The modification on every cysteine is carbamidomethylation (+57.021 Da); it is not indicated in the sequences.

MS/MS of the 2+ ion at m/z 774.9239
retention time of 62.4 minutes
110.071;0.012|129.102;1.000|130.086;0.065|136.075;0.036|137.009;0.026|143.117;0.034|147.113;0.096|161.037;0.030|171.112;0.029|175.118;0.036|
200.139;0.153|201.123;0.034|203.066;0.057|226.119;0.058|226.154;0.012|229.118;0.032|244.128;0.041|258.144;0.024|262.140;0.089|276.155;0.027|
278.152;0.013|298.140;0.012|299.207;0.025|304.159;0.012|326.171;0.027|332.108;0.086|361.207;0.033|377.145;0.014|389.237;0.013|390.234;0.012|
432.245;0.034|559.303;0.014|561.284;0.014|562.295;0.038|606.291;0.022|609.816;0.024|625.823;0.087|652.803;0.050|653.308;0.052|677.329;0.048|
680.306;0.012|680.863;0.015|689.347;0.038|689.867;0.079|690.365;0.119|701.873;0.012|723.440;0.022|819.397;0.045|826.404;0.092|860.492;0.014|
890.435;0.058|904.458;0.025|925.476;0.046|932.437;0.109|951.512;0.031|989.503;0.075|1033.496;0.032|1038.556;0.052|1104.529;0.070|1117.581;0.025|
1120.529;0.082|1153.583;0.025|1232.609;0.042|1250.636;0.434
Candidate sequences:
- VAKPDLVHQEAVDK, probability 0.99
Mods: none | Formula: C68H113N19O22 | Precursor error: +1.6 ppm | Explained intensity: 63% | Bond coverage: 12 of 13 | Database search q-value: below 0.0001 | Precursor neutral mass: 1547.833 Da
Assignments: 147.113 = y_1, 262.140 = y_2, 361.207 = y_3, 432.245 = y_4, 561.284 = y_5, 689.347 = y_6, 826.404 = y_7, 925.476 = y_8, 1038.556 = y_9, 1153.583 = y_10, 1250.636 = y_11, 625.823 = y_11++, 689.867 = y_12++, 171.112 = b_2, 299.207 = b_3, 723.440 = b_7, 860.492 = b_8, 559.303 = b_10++, 701.873 = b_13++, 129.102 = y_1-H2O, 130.086 = y_1-NH3, 244.128 = y_2-H2O, 680.863 = y_12-H2O++, 143.117 = a_2, 326.171 = internal PDL, 562.295 = internal PDLVH, 110.071 = imm. H, 690.365 = y_12++ iso1

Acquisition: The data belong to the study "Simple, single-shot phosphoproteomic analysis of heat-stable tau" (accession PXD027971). The study covers Macaca mulatta and Rattus norvegicus. The proteins had been digested by trypsin. Measurements were performed with Q Exactive as the instrument.